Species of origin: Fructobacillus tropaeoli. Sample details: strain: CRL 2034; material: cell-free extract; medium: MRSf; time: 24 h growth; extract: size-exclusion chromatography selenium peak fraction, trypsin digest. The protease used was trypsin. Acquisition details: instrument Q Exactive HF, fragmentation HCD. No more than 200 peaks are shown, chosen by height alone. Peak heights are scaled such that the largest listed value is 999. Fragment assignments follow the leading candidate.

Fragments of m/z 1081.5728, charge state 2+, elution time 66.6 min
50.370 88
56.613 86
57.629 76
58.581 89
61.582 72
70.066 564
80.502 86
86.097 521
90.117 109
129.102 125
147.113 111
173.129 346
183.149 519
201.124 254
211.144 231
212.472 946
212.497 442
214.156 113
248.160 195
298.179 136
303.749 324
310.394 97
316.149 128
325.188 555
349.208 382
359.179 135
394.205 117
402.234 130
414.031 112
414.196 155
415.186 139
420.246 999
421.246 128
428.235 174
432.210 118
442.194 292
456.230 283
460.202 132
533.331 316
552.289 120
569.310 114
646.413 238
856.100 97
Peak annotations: [(147.113, "y1 +K"), (248.160, "y2 +T"), (349.208, "y3 +T"), (420.246, "y4 +A"), (533.331, "y5 +I"), (646.413, "y6 +L"), (201.124, "b2 +SL"), (316.149, "b3 +D"), (460.202, "b5 +GS"), (129.102, "y1-H2O"), (402.234, "y4-H2O"), (442.194, "b5-H2O"), (173.129, "a2"), (432.210, "a5"), (183.149, "internal-PI-CO"), (211.144, "internal-PI"), (298.179, "internal-SPI"), (325.188, "internal-PIN"), (456.230, "internal-PINM"), (569.310, "internal-PINML"), (70.066, "Imm-P"), (86.097, "Imm-L/I"), (421.246, "y4 isotope")]
Sequence: SLDGSPINMLSSNTVLIATTK, 0.90
Modifications: none | Calculated mass: 2161.1300 Da | Bonds covered: 9 of 20 | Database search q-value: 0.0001 | Protein: Inositol monophosphatase family (SuhB) (R53137_KAKDMLNK_00122, A0ABM9MM50) | Residues: 232-252 | Measured neutral mass: 2161.131 Da | Order not shown by the fragments: S1-L2, G4-S5, P6-V15